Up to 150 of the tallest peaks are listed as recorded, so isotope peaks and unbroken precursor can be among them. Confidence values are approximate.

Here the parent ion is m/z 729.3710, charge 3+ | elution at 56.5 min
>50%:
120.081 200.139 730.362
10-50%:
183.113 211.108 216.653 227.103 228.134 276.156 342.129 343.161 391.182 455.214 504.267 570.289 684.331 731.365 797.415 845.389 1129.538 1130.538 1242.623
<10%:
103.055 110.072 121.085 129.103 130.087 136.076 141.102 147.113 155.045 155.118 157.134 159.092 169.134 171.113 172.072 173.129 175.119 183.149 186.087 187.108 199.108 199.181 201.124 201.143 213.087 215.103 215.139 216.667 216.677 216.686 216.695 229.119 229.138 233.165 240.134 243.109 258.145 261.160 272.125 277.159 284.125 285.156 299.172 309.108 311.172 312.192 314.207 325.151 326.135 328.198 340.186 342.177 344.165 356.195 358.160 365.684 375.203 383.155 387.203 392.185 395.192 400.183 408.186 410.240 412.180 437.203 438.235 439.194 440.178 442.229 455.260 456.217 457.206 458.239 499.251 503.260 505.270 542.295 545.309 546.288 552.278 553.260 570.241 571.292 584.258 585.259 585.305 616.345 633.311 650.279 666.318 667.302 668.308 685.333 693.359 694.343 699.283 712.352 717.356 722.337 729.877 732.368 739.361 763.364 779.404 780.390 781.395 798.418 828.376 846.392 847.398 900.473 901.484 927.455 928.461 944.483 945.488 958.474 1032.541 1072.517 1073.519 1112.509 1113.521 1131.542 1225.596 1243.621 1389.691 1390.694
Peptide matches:
* NLDVGANIFIGNLDPEIDEK - 99%
PTMs: none
Formula: C96H152N24O34
Backbone bonds with an ion: 18 of 19
Neutral mass: 2185.091 Da
Stretches of unproven order: N1-L2
Annotation: y1 = 147.113, y2 = 276.156, y3 = 391.182, y4 = 504.267, y5 = 633.311, y6^2+ = 365.684, y7 = 845.389, y8 = 958.474, y9 = 1072.517, y10 = 1129.538, y11 = 1242.623, y12 = 1389.691, b2 = 228.134, b3 = 343.161, b4 = 442.229, b5 = 499.251, b6 = 570.289, b7 = 684.331, b8 = 797.415, b9 = 944.483, y1-H2O = 129.103, y1-NH3 = 130.087, y2-H2O = 258.145, y6-H2O = 712.352, y10-NH3 = 1112.509, y11-NH3 = 1225.596, b2-NH3 = 211.108, b3-H2O = 325.151, b3-NH3 = 326.135, b6-H2O = 552.278, b6-NH3 = 553.260, b7-H2O = 666.318, b7-NH3 = 667.302, b8-H2O = 779.404, b8-NH3 = 780.390, b9-NH3 = 927.455, a2 = 200.139, a6 = 542.295, internal IG = 171.113, internal GN = 172.072, internal AN = 186.087, internal DV-CO = 187.108, internal PE-CO = 199.108, internal LD-CO = 201.124, internal DP = 213.087, internal DV = 215.103, internal PE = 227.103, internal LD = 229.119, internal IF-CO = 233.165, internal GAN = 243.109, internal IF = 261.160, internal DVG = 272.125, internal IGN = 285.156, internal ANI = 299.172, internal PEI = 340.186, internal DPE = 342.129, internal VGAN = 342.177, internal GANI = 356.195, internal EID = 358.160, internal NIF = 375.203, internal GNLD = 400.183, internal LDPE = 455.214, internal PEIDE = 584.258, imm. F = 120.081, imm. F 13C = 121.085, a2 13C = 201.143, b2 13C = 229.138, y2 13C = 277.159, b3 13C = 344.165, y3 13C = 392.185, internal LDPE 13C = 456.217, y4 13C = 505.270, b6 13C = 571.292, internal PEIDE 13C = 585.259, b7-NH3 13C = 668.308, b7 13C = 685.333, b8-NH3 13C = 781.395, b8 13C = 798.418, y7 13C = 846.392, y7 13C2 = 847.398, b9-NH3 13C = 928.461, b9 13C = 945.488, y9 13C = 1073.519, y10-NH3 13C = 1113.521, y10 13C = 1130.538, y10 13C2 = 1131.542, y11 13C = 1243.621, y12 13C = 1390.694

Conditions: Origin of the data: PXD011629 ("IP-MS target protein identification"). Conditions of this sample: material: SDS-PAGE gel band of immunoprecipitate; treatment: immunoprecipitation with monoclonal antibody; extract: antibody pull-down, in-gel digest. The protease here was trypsin. Fragmentation was carried out by HCD.